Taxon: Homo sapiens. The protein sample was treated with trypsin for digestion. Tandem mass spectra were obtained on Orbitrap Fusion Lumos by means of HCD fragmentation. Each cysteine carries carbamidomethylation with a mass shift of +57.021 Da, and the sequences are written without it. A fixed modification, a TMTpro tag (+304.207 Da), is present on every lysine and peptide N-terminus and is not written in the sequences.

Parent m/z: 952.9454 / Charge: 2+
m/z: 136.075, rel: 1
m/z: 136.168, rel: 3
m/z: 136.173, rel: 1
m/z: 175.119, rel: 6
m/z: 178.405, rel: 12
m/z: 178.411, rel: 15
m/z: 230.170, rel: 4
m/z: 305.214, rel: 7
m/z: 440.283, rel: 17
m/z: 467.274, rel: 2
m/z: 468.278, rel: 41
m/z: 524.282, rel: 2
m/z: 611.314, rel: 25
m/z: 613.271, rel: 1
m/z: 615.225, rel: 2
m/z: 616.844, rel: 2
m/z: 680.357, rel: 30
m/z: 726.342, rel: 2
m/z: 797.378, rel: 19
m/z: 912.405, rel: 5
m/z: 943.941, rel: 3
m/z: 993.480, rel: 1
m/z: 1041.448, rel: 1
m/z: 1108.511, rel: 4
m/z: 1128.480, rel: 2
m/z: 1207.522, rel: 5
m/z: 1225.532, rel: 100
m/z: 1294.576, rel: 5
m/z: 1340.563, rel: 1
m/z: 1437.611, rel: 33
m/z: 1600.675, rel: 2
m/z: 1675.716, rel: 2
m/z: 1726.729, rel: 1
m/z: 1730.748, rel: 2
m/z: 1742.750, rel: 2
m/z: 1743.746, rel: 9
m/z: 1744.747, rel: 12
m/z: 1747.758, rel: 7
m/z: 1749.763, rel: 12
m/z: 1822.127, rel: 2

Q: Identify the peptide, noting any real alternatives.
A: {"YPDPSEDADSSYVR": "99%"}

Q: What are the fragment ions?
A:
* 175.119 = y1
* 524.282 = y4
* 611.314 = y5
* 726.342 = y6
* 797.378 = y7
* 912.405 = y8
* 1041.448 = y9
* 1128.480 = y10
* 1225.532 = y11
* 613.271 = y11(2+)
* 1340.563 = y12
* 1437.611 = y13
* 468.278 = b1
* 680.357 = b3
* 993.480 = b6
* 1108.511 = b7
* 1294.576 = b9
* 1207.522 = y11-18
* 440.283 = a1
* 943.941 = prec-18(2+)
* 615.225 = int(PSEDAD)
* 136.075 = imm Y
* 305.214 = tag ion

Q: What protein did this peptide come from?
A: Sprouty-related, EVH1 domain-containing protein 2 (SPRED2, Q7Z698), residues 240 to 253.

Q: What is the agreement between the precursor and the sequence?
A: Against the calculated m/z of 952.9453, the error is +0.1 ppm.

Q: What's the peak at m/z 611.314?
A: The signal at m/z 611.314 is annotated y5: the last 5 residues (SSYVR), charge 1+.

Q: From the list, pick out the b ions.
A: b1, b3, b6, b7 and b9.